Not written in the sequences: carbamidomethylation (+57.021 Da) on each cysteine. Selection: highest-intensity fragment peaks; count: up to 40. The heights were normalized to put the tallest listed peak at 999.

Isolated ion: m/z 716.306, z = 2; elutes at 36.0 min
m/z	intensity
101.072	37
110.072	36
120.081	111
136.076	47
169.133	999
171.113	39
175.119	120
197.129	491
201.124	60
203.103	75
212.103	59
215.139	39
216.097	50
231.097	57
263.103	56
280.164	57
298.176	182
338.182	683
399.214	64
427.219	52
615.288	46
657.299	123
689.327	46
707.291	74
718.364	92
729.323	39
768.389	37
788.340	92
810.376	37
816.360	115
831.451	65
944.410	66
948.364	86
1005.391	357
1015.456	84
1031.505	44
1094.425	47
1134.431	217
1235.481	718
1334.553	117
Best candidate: PVTEGCMGFDYR
P(correct): 0.99
Runners-up: none found
Bond coverage: 9 of 11; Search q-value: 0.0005; Measured neutral mass: 1430.597 Da
Ion assignments:
120.081  immonium F
136.076  immonium Y
169.133  a2
175.119  y1
197.129  b2
201.124  internal VT
203.103  internal TE-CO
231.097  internal TE
263.103  internal FD
280.164  b3-H2O
298.176  b3
338.182  y2
427.219  b4
657.299  y5
788.340  y6
948.364  y7
1005.391  y8
1094.425  b10
1134.431  y9
1235.481  y10
1334.553  y11

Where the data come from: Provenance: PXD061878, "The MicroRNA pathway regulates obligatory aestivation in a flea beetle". The specimen is from Psylliodes chrysocephalus. Recorded for this sample: material: whole body, adult females (pool of 4). The digesting enzyme was trypsin. Mass spectrometer: Q Exactive. Fragmentation method: HCD.